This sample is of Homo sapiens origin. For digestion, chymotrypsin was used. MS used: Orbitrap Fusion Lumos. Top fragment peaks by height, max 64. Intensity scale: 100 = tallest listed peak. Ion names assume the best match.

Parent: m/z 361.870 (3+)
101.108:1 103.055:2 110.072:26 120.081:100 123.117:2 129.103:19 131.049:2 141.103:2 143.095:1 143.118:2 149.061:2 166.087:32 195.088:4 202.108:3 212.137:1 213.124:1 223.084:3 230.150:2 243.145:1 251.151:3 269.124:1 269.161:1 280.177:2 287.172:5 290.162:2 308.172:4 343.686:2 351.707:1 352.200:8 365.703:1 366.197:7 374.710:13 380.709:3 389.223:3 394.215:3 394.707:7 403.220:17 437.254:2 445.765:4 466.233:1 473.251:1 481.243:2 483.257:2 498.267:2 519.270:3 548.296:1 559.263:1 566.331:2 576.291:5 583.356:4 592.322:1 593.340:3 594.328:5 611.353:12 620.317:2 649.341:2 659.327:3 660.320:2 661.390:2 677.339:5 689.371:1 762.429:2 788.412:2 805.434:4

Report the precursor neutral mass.
1082.588 Da; that is (m/z − 1.00728) times 3.

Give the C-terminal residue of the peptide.
F = phenylalanine.

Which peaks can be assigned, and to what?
{"a1": 101.108, "immonium H": 110.072, "immonium F": 120.081, "y1": 166.087, "internal HG": 195.088, "b2-18": 212.137, "b2-17": 213.124, "b2": 230.150, "internal LH": 251.151, "internal GPN": 269.124, "b3-18": 269.161, "b3": 287.172, "internal LHG": 308.172, "b7-18(2+)": 365.703, "b7-17(2+)": 366.197, "b7(2+)": 374.710, "b8-18(2+)": 394.215, "b8-17(2+)": 394.707, "b8(2+)": 403.220, "y4": 473.251, "b5-17": 481.243, "b5": 498.267, "internal PNLHG": 519.270, "a6": 583.356, "b6-18": 593.340, "b6-17": 594.328, "b6": 611.353, "b8-17": 788.412, "b8": 805.434}

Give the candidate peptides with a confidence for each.
KTGPNLHGLF
Assignment confidence: high, 99%
Other possibilities: none

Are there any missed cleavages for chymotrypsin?
Yes, 2; the enzyme did not cut after L6 and L9.

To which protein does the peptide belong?
Cytochrome c (CYCS, P99999), residues 28 to 37 (not unique: other genes encoding it, 2).